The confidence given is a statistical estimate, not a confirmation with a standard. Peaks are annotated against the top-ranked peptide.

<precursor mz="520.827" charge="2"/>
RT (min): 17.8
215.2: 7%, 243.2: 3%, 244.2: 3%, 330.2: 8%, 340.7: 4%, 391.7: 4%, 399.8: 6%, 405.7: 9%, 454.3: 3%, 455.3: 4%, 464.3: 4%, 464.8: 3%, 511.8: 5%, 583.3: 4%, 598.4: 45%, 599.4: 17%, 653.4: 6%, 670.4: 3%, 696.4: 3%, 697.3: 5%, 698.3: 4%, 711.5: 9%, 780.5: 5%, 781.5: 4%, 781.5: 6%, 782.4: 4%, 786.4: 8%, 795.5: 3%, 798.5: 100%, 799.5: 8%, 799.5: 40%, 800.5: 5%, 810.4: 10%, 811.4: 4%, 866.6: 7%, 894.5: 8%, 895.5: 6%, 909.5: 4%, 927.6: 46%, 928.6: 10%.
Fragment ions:
a2	215.2
b2	243.2
b3	330.2
y7++	399.8
y8++	464.3
prec-H2O++	511.8
y5	598.4
y5 13C	599.4
b6	696.4
y6	711.5
y7-H2O	780.5
y7-NH3	781.5
b7	795.5
y7	798.5
y7 13C	799.5
a8	866.6
b8	894.5
b8 13C	895.5
y8-H2O	909.5
y8	927.6
y8 13C	928.6
Assignment: IESLPRVVK (99%)
Molecular formula: C47H85N13O13
Monoisotopic mass: 1039.6390 Da
Explained intensity: 71%
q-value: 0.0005
Source protein: Nucleosome assembly protein 1-like 1 (NAP1L1, P55209)
Position in protein: 67-75
Species: Homo sapiens
Neutral mass: 1039.639 Da
Peptide ends: one end was not made by the enzyme
Order not fixed by the main ion series: P5-R6

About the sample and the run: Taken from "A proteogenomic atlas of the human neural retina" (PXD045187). Sample: Homo sapiens. Experimental condition: material: neural retina; clinical group: healthy (no visual impairment). Digestion was done with chymotrypsin. Measurements were performed with timsTOF Pro 2 as the instrument. Fragment tolerance: 0.5 m/z.